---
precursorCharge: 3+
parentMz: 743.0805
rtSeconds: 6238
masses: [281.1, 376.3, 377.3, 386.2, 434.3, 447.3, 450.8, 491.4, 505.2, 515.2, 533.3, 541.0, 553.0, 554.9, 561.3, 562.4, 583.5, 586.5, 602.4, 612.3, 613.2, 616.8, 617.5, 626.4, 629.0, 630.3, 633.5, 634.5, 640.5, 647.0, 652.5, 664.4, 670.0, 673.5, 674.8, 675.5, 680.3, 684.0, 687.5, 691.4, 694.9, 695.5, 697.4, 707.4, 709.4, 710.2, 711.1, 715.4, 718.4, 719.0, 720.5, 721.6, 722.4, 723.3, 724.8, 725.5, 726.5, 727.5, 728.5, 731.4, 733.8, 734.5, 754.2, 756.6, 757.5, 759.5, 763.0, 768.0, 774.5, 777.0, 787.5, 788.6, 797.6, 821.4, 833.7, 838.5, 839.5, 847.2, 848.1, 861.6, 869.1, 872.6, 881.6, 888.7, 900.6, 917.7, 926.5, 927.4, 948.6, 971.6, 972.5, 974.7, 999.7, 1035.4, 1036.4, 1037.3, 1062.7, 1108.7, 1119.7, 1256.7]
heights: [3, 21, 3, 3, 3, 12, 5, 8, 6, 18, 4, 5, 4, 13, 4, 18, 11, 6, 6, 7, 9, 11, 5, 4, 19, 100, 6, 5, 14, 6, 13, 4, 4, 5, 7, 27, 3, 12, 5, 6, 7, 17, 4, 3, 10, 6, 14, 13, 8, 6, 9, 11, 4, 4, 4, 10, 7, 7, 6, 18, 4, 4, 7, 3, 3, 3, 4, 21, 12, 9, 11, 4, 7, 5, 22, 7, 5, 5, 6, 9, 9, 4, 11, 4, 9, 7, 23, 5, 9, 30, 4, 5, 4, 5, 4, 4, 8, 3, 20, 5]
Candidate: [TMT6plex]-AGPFANIAHGNSSVLADK[TMT6plex]
ID confidence: confident
Formula: C93[13C]8H161N25[15N]2O29 | Calculated mass: 2226.2163 Da | Cleavages seen: 14 of 17 | Source protein: Monofunctional C1-tetrahydrofolate synthase, mitochondrial (MTHFD1L, Q6UB35) | Residues: 679-696 | Taxon: Homo sapiens | Neutral mass: 2226.220 Da
Peak labels:
* 376.3 = y1
* 377.3 = y1 M+1
* 491.4 = y2
* 554.9 = b9^2
* 562.4 = y3
* 583.5 = b10^2
* 602.4 = b4
* 629.0 = y10^2
* 640.5 = b11^2
* 664.4 = y11^2
* 673.5 = b5
* 675.5 = y4
* 684.0 = b12^2
* 718.4 = b13-H2O^2
* 756.6 = y5-H2O
* 768.0 = b14-H2O^2
* 774.5 = y5
* 777.0 = b14^2
* 787.5 = b6
* 788.6 = b6 M+1
* 833.7 = b15^2
* 861.6 = y6
* 869.1 = b16^2
* 900.6 = b7
* 926.5 = b17^2 or y16-H2O^2
* 948.6 = y7
* 971.6 = b8
* 972.5 = b8 M+1
* 1062.7 = y8
* 1108.7 = b9
* 1119.7 = y9
* 1256.7 = y10

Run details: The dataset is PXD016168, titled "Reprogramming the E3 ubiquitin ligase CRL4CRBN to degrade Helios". Sample: Homo sapiens. The sample: run type: fraction series; strain: Jurkat; material: cells; health: T-cell acute lymphoblastic leukemia cell line; time: 4 hours; tmt channels: vehicle (DMSO) x3, ALV1 1 µM, ALV2 1 µM; fraction: 16. Digestion protease: trypsin. Recorded with CID fragmentation (instrument: Orbitrap Fusion Lumos). Fragment m/z values are accurate only to about 0.5.